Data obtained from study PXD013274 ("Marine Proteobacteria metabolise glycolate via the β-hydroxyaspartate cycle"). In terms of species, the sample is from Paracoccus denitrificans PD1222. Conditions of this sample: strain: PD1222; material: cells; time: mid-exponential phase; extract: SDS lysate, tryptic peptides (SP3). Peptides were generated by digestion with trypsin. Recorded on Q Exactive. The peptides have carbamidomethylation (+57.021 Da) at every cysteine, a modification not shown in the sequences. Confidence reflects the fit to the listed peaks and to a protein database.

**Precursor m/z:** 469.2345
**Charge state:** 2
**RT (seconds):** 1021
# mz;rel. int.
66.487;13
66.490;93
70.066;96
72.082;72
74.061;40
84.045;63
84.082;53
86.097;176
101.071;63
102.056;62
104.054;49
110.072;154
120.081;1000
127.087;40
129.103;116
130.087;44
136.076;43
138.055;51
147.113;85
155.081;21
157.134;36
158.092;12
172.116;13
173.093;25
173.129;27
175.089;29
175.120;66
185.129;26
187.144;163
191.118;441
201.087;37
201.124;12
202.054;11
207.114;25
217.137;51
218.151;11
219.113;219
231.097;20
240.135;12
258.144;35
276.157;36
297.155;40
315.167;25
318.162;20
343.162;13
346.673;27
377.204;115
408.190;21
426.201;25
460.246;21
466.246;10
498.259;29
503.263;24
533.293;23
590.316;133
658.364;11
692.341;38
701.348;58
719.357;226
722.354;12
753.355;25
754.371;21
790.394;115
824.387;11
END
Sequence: FAEGGVTEK
Probability: 99%
Modified residues: none
Formula: C41H64N10O15
Bond coverage: 7 of 8
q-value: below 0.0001
Protein: Peptidase M16 domain protein (Pden_2714, A1B5K4)
Location: 346-354
Protein's organism: Paracoccus denitrificans
Precursor neutral mass: 936.454 Da
Order not fixed by the main ion series: G5-V6
Fragment ions:
  72.082 immonium V
  74.061 immonium T
  84.045 immonium E-H2O
  84.082 immonium K-NH3
  102.056 immonium E
  120.081 immonium F
  129.103 y1-H2O
  130.087 y1-NH3
  147.113 y1
  173.093 int AE-CO
  173.129 int VT-CO
  191.118 a2
  201.087 int AE
  201.124 int VT
  219.113 b2
  231.097 int TE
  258.144 y2-H2O
  276.157 y2
  315.167 int GGVT
  343.162 int EGGV
  377.204 y3
  533.293 y5
  590.316 y6
  701.348 y7-H2O
  719.357 y7
  790.394 y8